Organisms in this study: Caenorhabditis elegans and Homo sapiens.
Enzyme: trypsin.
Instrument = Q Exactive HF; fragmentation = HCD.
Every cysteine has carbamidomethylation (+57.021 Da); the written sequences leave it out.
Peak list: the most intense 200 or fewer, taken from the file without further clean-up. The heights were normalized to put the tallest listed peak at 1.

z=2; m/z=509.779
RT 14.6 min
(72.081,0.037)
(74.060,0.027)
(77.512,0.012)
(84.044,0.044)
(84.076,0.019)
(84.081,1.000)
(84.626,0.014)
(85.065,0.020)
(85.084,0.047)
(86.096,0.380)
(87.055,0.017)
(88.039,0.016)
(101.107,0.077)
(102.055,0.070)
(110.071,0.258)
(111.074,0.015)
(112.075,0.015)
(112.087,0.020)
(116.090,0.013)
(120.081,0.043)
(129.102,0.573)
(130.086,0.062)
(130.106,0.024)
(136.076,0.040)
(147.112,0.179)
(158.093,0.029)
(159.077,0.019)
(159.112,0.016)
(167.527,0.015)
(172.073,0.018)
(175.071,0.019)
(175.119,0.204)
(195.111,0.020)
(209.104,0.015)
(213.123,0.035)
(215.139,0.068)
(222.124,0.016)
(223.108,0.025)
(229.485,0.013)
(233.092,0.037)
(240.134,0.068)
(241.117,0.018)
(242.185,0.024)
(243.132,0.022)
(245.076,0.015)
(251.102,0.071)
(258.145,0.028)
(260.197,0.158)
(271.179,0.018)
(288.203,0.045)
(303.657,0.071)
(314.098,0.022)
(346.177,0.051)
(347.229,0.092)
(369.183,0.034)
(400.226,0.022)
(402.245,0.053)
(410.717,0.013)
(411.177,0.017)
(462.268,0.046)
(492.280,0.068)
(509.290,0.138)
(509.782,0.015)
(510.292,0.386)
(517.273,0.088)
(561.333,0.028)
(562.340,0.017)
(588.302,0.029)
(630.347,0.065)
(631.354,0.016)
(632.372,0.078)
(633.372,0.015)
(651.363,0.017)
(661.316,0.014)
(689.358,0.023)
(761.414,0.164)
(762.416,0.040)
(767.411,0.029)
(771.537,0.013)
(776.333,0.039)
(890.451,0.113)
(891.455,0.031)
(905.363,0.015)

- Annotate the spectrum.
  175.119  y1 +R
288.203  y2 +L
462.268  y4 +SS
561.333  y5 +V
632.372  y6 +A
761.414  y7 +E
890.451  y8 +E
258.145  b2 +KE
158.093  y1-NH3
271.179  y2-NH3
240.134  b2-H2O
241.117  b2-NH3
101.107  a1
509.782  precursor++
72.081  immonium V
84.044  immonium E-H2O
84.081  immonium K-NH3
86.096  immonium L/I
102.055  immonium E
112.087  immonium R-NH3
85.084  immonium K-NH3 M+1
562.340  y5 M+1
633.372  y6 M+1
762.416  y7 M+1
891.455  y8 M+1

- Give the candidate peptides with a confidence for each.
  KEEAVSSLR
Match probability: 0.99

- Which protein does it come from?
  Centrosomal protein of 131 kDa (CEP131, Q9UPN4, Homo sapiens), residues 1047 to 1055.

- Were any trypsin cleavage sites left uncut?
  1 found, after K1.

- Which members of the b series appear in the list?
  b2.